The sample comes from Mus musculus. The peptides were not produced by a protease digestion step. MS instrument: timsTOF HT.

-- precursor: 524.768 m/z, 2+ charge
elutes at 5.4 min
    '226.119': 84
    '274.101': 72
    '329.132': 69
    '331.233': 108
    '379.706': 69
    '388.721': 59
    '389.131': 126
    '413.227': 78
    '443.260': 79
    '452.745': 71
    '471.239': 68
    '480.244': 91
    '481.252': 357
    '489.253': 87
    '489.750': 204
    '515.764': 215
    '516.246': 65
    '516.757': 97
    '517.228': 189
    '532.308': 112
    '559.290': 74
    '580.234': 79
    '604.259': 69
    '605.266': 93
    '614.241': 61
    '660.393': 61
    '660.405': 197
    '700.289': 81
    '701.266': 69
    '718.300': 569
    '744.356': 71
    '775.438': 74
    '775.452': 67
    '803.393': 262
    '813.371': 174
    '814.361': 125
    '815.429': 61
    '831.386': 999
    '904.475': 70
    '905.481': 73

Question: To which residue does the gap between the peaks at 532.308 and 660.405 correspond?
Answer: Here the gap is 128.097, a match for lysine (K) with its residue mass of 128.095.

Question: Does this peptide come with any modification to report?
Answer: No, nothing to report.

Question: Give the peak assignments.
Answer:
831.386: b8
718.300: b7
481.252: y9^2
803.393: a8
515.764: precursor-H2O^2
660.405: y6
517.228: b5
813.371: b8-H2O
389.131: b4
814.361: b8-NH3
532.308: y5
331.233: y3
480.244: b9^2
700.289: b7-H2O
443.260: int(KSNI)
775.438: y7
905.481: y8 isotope
274.101: b3
452.745: y8^2
904.475: y8
701.266: b7-NH3
379.706: y7-NH3^2
604.259: b6
471.239: b9-H2O^2

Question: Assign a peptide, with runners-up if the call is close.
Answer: SGEDKSNIKA
Confidence in the match: 99%

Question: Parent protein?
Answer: Hemoglobin subunit alpha (Hba, P01942), residues 4 to 13 (shared; other genes: 6).

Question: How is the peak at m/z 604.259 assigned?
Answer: The ion b6 accounts for m/z 604.259: the first 6 residues (SGEDKS), charge 1+.

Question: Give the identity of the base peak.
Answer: It is b8 at m/z 831.386: the first 8 residues (SGEDKSNI), charge 1+.